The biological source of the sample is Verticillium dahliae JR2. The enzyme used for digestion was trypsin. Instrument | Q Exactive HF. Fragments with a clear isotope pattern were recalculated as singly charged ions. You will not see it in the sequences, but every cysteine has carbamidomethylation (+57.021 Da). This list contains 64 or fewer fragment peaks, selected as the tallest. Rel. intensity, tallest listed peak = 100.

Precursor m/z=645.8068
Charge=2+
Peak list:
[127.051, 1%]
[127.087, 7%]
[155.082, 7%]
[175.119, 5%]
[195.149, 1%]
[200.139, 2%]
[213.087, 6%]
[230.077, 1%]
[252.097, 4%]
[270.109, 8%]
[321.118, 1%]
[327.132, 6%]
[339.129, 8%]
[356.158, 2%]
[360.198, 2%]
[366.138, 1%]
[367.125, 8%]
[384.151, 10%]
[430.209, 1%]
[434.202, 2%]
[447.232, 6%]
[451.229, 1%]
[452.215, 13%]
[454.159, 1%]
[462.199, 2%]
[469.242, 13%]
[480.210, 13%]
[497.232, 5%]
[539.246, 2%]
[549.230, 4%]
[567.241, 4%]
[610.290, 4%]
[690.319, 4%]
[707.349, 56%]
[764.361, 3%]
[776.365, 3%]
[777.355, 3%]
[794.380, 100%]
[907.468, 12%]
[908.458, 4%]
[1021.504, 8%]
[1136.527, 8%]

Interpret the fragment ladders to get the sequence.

Given a precursor m/z of 645.8068 and a charge of 2+, the neutral mass equals 1289.599 Da.

y series, C-terminal end first, starting from the mass of water plus a proton (19.018):
y1 175.119: +156.101 = R
y3 360.198: +185.079 = possibly A + N, or G + Q (order not shown)
y4 447.232: +87.034 = S
y5 610.290: +163.058 = Y
y6 707.349: +97.059 = P
y7 794.380: +87.031 = S
y8 907.468: +113.088 = L/I
y9 1021.504: +114.036 = N
y10 1136.527: +115.023 = D
From the last y ion to the intact peptide (MH+): 154.08 = possibly G + P (order not shown)

The b-ion series, read from the N-terminus, with a start of 1.007 (one proton):
b2 155.082: +154.075 = possibly G + P (order not shown)
b3 270.109: +115.027 = D
b4 384.151: +114.042 = N
b5 497.232: +113.081 = L/I

Sequence with mass gaps: <gap 154.075>DNLSPYS<gap 185.079>R. L is written for L/I.

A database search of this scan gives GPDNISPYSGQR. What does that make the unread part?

154.075 = GP (calculated 154.074)
185.079 = GQ (calculated 185.080)
Calculated mass 1289.600 Da; observed 1289.599 Da.

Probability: 0.99
Fragment assignments: 127.09 a2, 155.08 b2, 175.12 y1, 213.09 internal PD, 230.08 internal DN, 252.10 b3-H2O, 270.11 b3, 327.13 internal PDN, 356.16 a4, 360.20 y3, 366.14 b4-H2O, 367.13 b4-NH3, 384.15 b4, 430.21 y4-NH3, 447.23 y4, 469.24 a5, 480.21 b5-NH3, 497.23 b5, 567.24 b6-NH3, 610.29 y5, 690.32 y6-NH3, 707.35 y6, 776.37 y7-H2O, 777.36 y7-NH3, 794.38 y7, 907.47 y8, 1021.50 y9, 1136.53 y10